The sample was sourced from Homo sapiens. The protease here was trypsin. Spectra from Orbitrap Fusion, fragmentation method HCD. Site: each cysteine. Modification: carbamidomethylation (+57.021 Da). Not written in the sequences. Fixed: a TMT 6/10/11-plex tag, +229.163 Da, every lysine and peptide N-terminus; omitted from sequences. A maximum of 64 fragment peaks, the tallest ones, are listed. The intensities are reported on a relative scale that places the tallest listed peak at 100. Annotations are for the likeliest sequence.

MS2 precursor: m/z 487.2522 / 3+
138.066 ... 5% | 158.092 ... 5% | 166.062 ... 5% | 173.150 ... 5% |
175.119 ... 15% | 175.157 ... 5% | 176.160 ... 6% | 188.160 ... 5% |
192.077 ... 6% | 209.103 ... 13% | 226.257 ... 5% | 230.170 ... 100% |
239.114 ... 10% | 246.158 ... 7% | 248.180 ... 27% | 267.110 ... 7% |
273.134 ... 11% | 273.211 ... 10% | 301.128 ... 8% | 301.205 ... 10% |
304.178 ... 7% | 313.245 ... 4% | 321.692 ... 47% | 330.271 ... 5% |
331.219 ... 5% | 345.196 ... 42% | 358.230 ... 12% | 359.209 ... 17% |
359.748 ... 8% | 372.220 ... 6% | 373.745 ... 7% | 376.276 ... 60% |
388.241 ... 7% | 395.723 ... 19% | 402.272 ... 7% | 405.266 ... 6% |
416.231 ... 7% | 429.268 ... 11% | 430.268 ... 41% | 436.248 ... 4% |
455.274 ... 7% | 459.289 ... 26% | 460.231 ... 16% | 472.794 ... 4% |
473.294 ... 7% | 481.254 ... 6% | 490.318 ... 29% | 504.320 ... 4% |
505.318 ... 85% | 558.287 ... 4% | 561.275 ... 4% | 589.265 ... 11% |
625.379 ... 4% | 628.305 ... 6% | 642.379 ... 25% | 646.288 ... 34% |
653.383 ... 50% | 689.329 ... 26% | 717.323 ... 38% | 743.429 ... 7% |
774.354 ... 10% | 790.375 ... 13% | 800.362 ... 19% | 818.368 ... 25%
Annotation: 230.170 is whole tag, 239.114 is int TH, 267.110 is int HE, 321.692 is y3^2, 345.196 is b1, 372.220 is y4^2, 376.276 is y1, 436.248 is y6^2, 460.231 is b2, 481.254 is p-H2O^3, 505.318 is y2, 558.287 is y8^2, 561.275 is a3, 589.265 is b3, 642.379 is y3, 646.288 is b4, 689.329 is a5, 717.323 is b5, 743.429 is y4, 790.375 is a6, 800.362 is b6-H2O, 818.368 is b6
Candidates, best first:
1. N[Deamidated]DEGATHEK - 0.99
Modifications: deamidation on N1
Precursor error: -0.6 ppm
Matched intensity: 56%
Bonds covered: 8 of 8
Source protein: AP-3 complex subunit delta-1 (AP3D1, O14617)
Stretches of unproven order: none